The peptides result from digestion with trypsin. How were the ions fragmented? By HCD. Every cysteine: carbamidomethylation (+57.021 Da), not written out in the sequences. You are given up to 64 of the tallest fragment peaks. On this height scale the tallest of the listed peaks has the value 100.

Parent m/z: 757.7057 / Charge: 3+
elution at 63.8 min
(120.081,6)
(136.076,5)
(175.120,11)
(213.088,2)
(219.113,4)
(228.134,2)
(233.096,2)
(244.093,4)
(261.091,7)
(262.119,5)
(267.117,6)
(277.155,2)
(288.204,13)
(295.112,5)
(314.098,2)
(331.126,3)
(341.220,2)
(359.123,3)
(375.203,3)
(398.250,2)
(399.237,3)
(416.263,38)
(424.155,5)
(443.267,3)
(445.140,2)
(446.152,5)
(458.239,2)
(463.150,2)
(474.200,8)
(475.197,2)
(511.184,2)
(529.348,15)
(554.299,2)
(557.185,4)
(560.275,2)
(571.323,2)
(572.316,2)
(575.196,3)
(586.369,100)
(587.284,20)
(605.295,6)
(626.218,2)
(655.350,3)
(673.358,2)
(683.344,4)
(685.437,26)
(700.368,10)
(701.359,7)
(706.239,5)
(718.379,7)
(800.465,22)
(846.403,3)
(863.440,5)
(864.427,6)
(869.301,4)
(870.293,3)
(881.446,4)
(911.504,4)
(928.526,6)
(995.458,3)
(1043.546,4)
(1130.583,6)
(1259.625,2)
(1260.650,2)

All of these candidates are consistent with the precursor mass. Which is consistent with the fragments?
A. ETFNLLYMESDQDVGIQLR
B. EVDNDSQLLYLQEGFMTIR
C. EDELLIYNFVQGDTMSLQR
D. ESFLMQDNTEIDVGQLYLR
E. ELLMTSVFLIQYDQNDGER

Final answer: A, ETFNLLYMESDQDVGIQLR. The counts of b and y ions that match are 14 for A, 2 for B, 2 for C, 2 for D and 1 for E.

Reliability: 99%
Peak assignments:
immonium F: 120.081
immonium Y: 136.076
y1+: 175.120
b2-H2O+: 213.088
internal NL: 228.134
internal ME-CO: 233.096
internal DQ: 244.093
internal ME: 261.091
internal FN: 262.119
internal YM-CO: 267.117
internal LY: 277.155
y2+: 288.204
internal YM: 295.112
internal SDQ: 331.126
internal NLL: 341.220
internal DQD: 359.123
internal FNL: 375.203
y3-H2O+: 398.250
y3-NH3+: 399.237
y3+: 416.263
internal YME: 424.155
internal SDQD: 446.152
internal MESD: 463.150
b4-H2O+: 474.200
internal YMES: 511.184
y4+: 529.348
y5+: 586.369
b5-H2O+: 587.284
b5+: 605.295
y6+: 685.437
b6-H2O+: 700.368
b6-NH3+: 701.359
b6+: 718.379
y7+: 800.465
b7-H2O+: 863.440
b7+: 881.446
y8-NH3+: 911.504
y8+: 928.526
b8-NH3+: 995.458
y9+: 1043.546
y10+: 1130.583
y11+: 1259.625